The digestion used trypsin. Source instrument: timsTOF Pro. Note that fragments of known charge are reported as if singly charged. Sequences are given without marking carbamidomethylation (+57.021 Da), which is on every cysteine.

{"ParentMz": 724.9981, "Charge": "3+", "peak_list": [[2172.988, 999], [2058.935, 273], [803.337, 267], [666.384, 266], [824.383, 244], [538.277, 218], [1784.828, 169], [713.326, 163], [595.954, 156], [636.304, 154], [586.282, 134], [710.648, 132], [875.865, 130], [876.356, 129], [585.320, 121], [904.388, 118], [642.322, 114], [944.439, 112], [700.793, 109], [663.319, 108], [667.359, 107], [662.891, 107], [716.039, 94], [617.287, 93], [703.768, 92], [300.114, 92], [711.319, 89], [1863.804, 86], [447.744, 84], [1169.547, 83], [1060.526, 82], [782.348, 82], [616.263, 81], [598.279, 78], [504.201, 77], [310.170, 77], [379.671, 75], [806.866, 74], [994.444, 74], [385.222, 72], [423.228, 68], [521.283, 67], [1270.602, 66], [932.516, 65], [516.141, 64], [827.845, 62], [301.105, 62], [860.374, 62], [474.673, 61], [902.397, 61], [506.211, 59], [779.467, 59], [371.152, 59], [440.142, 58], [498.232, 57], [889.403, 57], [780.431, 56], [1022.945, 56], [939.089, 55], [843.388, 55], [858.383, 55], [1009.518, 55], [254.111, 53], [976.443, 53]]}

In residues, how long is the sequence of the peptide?
18 amino acid residues.

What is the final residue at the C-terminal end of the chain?
Lysine (K)

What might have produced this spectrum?
#1 DATTHFETTCDDIKDIYK | 0.99

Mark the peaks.
y4 538.277; y5 666.384; y6 779.467; y7^2 447.744; y8 1009.518; y9 1169.547; y10 1270.602; y13^2 824.383; y14 1784.828; b15^2 875.865; b16 1863.804; b4-18 371.152; parent 2172.988

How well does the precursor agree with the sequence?
Compared with the calculated m/z (724.9966), the error amounts to +2.0 ppm.